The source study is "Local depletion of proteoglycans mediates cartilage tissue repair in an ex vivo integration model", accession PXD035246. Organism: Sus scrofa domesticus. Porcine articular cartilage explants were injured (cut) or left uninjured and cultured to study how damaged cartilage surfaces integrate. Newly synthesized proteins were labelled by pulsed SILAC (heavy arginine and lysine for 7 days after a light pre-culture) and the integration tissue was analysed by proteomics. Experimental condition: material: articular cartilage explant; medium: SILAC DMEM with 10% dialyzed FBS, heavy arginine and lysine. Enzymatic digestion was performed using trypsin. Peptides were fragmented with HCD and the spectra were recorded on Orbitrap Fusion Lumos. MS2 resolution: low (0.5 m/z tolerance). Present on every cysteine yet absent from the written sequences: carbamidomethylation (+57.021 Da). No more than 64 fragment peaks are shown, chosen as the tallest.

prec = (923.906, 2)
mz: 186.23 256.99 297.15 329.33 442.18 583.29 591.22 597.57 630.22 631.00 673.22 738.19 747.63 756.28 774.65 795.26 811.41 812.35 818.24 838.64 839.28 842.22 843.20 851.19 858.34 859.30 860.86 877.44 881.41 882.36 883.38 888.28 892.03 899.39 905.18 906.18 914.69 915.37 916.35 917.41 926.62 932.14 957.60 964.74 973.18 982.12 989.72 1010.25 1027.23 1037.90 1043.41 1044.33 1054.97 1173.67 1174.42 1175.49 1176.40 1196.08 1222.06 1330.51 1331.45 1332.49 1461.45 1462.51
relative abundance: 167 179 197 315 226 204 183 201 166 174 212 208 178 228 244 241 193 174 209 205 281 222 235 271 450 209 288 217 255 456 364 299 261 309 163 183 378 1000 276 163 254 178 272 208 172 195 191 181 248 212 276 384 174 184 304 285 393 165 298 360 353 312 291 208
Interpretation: AGGAQ(deam)MGVMQGPMGPM(ox)GPR (confidence 30%); alternatively AGGAQ(deam)MGVMQGPMGP(ox)MGPR (confidence 25%); alternatively AGGAQMGVMQ(deam)GPMGPM(ox)GPR (confidence 20%); alternatively AGGAQ(deam)MGVMQGPM(ox)GPMGPR (confidence 5%)
Observed mass: 1845.797 Da
Fragment matches for the first candidate:
915.37	y9
858.34	y8
914.69	precursor-H2O 2+
1330.51	y13
1331.45	y13 iso1
329.33	y3
1174.42	y11
888.28	y18 2+
1461.45	y14
1175.49	y11 iso1
1043.41	y10
916.35	y9 iso1
673.22	b8
859.30	y8 iso1
1462.51	y14 iso1
256.99	b4
630.22	y6